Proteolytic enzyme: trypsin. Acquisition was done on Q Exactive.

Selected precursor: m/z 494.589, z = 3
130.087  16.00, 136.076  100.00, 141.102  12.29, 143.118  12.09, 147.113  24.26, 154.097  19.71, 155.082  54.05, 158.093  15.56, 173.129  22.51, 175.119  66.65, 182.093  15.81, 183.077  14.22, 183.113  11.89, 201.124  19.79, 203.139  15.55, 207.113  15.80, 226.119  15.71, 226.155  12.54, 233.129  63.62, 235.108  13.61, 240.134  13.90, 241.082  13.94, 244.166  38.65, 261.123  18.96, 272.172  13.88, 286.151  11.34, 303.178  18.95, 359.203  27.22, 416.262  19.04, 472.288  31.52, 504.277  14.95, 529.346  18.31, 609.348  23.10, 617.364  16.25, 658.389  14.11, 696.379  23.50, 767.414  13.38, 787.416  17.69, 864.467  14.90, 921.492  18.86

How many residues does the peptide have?
15 residues in total.

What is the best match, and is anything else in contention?
AGPYATGPASHISPR
Chance of being right: 99%
Other contenders: -

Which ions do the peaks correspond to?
{"y1+": 175.119, "y2+": 272.172, "y3+": 359.203, "y4+": 472.288, "y5+": 609.348, "y6+": 696.379, "y7+": 767.414, "y8+": 864.467, "y9+": 921.492, "b3+": 226.119, "y1-NH3+": 158.093, "Y immonium": 136.076}